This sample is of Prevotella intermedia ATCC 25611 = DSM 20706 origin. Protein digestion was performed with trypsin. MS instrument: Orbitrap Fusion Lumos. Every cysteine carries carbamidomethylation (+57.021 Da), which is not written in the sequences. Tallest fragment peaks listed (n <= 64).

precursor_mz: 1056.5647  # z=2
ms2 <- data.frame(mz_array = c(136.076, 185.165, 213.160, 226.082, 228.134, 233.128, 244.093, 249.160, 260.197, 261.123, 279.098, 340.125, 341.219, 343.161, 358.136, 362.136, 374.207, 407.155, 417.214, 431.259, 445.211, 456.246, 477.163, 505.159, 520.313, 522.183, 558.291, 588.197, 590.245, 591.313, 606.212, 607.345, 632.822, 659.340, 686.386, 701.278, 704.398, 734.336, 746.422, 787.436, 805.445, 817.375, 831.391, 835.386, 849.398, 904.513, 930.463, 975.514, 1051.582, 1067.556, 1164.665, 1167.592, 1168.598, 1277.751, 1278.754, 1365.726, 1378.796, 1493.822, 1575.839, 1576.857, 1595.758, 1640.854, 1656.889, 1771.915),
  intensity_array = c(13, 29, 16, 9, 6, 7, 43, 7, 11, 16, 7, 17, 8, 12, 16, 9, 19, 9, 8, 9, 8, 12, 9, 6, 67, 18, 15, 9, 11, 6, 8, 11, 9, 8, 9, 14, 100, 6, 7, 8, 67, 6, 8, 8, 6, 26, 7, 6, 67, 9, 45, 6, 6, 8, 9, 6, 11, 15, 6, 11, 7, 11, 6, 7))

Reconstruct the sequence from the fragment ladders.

The 2+ precursor at m/z 1056.5647 corresponds to a neutral mass of 2111.115 Da.

y series, read from the C-terminus, beginning at water plus a proton (19.018):
y2 260.197: +241.179 = a gap that fits K + L/I (order open)
y4 520.313: +260.116 = a gap that fits L/I + M(+15.99), or P + Y (order open)
y5 607.345: +87.032 = S
y6 704.398: +97.053 = P
y7 805.445: +101.047 = T
y8 904.513: +99.068 = V
y9 1051.582: +147.069 = F
y10 1164.665: +113.083 = L/I
y11 1277.751: +113.086 = L/I
y12 1378.796: +101.045 = T
y13 1493.822: +115.026 = D
y14 1656.889: +163.067 = Y
y15 1771.915: +115.026 = D
Taking the last y ion from MH+ leaves 340.21 = residues left unassigned

Reading from the N-terminal end, the b series starts at a proton (1.007):
b2 213.160: +212.153 = a gap that fits L/I + V (order open)
b3 341.219: +128.059 = Q
b4 456.246: +115.027 = D
b6 734.336: +278.090 = a gap that fits D + Y, or F + M, or M + M(+15.99) (order open)
b7 835.386: +101.050 = T

Sequence with mass gaps: <212.153>QDYDTLLFVTPS<260.116><241.179>. L is written for L/I.

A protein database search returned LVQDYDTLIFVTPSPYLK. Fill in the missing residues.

212.153: LV, 212.152 by calculation
260.116: PY, 260.116 by calculation
241.179: LK, 241.179 by calculation
Its calculated mass is 2111.119 Da, and the precursor gives 2111.115.

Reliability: very high
Ion assignments: 136.076 imm. Y | 185.165 a2 | 213.160 b2 | 228.134 int VQ | 233.128 int PY-CO | 244.093 int QD | 260.197 y2 | 261.123 int PY | 279.098 int DY | 341.219 b3 | 343.161 int VQD | 374.207 int PYL | 407.155 int QDY | 445.211 int PSPY | 456.246 b4 | 520.313 y4 | 522.183 int QDYD | 558.291 int PSPYL | 607.345 y5 | 686.386 y6-H2O | 704.398 y6 | 734.336 b6 | 787.436 y7-H2O | 805.445 y7 | 817.375 b7-H2O | 835.386 b7 | 904.513 y8 | 930.463 b8-H2O | 1051.582 y9 | 1164.665 y10 | 1277.751 y11 | 1278.754 y11 iso1 | 1378.796 y12 | 1493.822 y13 | 1656.889 y14 | 1771.915 y15